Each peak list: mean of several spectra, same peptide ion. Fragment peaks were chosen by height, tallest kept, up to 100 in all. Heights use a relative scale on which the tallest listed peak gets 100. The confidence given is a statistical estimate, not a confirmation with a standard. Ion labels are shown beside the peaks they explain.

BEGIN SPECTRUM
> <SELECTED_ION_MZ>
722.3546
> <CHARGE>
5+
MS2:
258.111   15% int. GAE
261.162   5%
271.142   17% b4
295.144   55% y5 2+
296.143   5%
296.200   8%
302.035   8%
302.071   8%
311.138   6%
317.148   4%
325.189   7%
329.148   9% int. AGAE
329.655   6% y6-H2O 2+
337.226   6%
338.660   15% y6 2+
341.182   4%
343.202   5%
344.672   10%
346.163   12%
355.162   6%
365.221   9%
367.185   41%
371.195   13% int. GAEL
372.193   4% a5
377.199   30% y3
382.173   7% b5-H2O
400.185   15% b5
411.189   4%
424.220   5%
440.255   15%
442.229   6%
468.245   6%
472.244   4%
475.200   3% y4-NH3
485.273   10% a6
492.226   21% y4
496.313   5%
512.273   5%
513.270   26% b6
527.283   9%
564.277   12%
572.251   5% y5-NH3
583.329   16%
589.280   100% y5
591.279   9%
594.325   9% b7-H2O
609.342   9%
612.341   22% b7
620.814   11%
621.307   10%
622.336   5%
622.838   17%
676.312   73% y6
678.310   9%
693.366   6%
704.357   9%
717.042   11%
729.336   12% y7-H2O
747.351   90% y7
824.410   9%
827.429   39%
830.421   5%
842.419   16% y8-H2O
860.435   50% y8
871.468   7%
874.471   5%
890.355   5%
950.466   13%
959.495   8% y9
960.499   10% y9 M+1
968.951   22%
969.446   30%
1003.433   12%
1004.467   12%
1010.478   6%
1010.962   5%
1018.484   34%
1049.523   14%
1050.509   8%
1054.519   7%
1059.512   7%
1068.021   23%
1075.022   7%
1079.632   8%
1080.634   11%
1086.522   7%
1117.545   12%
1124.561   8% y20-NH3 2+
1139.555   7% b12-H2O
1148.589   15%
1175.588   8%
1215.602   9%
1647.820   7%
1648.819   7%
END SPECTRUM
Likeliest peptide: AAGAELVGMEDLADQIKKGEM[Oxidation]NFDVVIASPDAMR [weak]; alternatively AAGAELVGM[Oxidation]EDLADQIKKGEMNFDVVIASPDAMR [very weak]
Protein: Large ribosomal subunit protein uL1 (rplA, P0A7L0)

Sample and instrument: Species: Escherichia coli. Fragmentation: HCD.